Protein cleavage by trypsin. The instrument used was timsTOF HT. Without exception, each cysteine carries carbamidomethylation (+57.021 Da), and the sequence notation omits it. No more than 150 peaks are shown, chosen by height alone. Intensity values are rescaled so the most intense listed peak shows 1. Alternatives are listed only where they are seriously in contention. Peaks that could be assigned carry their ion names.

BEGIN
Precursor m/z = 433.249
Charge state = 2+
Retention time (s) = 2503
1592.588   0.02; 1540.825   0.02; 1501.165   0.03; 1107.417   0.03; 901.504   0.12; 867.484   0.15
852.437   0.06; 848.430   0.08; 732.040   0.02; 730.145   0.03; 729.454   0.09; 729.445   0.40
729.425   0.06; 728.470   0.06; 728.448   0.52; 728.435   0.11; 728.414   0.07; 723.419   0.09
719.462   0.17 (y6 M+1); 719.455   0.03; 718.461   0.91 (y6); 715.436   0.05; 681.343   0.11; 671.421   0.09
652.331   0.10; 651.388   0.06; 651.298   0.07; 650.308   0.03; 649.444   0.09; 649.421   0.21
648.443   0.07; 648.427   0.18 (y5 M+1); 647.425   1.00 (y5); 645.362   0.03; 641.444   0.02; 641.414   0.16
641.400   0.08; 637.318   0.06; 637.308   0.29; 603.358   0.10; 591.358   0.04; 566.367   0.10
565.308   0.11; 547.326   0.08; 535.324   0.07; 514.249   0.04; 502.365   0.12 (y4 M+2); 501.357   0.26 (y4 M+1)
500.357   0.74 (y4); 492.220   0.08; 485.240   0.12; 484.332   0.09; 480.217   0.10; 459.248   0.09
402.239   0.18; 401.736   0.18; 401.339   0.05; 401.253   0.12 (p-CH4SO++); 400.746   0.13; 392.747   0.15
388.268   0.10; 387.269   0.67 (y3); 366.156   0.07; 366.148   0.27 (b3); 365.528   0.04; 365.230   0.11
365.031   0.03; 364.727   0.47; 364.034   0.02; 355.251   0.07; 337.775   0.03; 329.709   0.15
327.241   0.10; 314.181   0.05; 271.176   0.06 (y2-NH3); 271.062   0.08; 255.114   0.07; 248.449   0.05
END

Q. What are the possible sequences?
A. M(ox)AFIVLR
How sure: 95%

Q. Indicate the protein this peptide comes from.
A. Asparagine--tRNA ligase (NEF87_004514, A0ABY6I088), residues 38 to 44.

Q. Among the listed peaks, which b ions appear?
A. b3.

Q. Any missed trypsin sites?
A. It has none.

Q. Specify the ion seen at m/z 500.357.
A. It is y4 at m/z 500.357: the last 4 residues (IVLR), charge 1+.